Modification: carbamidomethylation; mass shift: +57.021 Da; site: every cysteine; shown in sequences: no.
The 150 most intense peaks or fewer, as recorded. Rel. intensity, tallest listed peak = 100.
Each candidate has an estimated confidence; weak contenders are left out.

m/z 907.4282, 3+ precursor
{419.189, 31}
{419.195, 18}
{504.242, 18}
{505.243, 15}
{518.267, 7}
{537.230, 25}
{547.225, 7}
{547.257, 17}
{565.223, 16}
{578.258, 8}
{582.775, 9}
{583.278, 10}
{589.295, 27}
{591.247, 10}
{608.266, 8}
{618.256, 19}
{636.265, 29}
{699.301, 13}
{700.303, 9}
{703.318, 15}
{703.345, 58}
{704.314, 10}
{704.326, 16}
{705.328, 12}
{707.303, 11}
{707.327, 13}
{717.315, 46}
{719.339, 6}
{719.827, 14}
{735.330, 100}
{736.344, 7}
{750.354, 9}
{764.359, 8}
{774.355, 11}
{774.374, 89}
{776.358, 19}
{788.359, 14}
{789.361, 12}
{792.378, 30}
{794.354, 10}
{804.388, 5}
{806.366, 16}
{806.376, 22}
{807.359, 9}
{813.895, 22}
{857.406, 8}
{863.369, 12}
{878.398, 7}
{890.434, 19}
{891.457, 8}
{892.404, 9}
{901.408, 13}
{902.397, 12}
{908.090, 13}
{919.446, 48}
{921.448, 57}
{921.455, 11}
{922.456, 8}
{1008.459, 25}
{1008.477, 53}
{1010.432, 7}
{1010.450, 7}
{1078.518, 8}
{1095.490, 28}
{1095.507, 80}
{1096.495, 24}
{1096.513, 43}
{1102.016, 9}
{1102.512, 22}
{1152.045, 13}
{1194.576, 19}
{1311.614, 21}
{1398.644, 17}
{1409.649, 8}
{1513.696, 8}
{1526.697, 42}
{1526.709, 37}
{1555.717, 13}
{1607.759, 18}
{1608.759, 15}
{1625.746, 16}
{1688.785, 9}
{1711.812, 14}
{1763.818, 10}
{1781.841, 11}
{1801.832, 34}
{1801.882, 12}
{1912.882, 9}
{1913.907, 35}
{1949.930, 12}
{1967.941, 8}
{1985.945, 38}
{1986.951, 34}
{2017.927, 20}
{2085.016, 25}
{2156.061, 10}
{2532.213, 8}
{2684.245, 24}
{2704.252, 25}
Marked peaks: 419.19 y3, 518.27 y4, 537.23 a5, 547.23 b5-H2O, 565.22 b5, 589.30 y5, 608.27 a6, 618.26 b6-H2O, 636.27 b6, 703.35 y6, 717.32 b7-H2O, 735.33 b7, 774.37 y7, 788.36 b8-H2O, 789.36 b8-H2O isotope, 806.37 b8, 891.46 a9, 892.40 y17-H2O++, 901.41 y17++, 919.45 b9, 921.45 y8, 922.46 y8 isotope, 1008.48 y9, 1078.52 y21++, 1095.51 y10, 1096.51 y10 isotope, 1152.05 y22++, 1194.58 y11, 1311.61 b12, 1398.64 b13, 1409.65 y14, 1526.70 b15, 1607.76 b16-H2O, 1608.76 b16-H2O isotope, 1625.75 b16, 1781.84 b18-H2O, 1801.83 y17, 1967.94 y19-H2O, 1985.95 y19, 1986.95 y19 isotope, 2017.93 b20, 2085.02 y20, 2156.06 y21, 2532.21 y24
Sequences that fit: {"STNDFAVAINMFSGAVSSFANAVDER": "99%"}
Mods: none
Chemical formula: C117H178N32O41S
Backbone bonds with an ion: 18 of 25
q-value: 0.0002
Protein match: Internal (Core) protein (A0A6M4B765)
Measured neutral mass: 2719.263 Da
Order taken from the database: S1-T2, N3-D4, N10-F12, G14-A15, D24-R26

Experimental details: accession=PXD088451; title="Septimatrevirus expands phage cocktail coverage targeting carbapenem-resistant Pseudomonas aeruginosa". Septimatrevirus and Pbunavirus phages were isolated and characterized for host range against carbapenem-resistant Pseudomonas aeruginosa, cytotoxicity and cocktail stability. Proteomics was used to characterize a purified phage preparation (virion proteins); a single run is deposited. Proteins were proteolysed with trypsin. The mass spectrometer was timsTOF HT.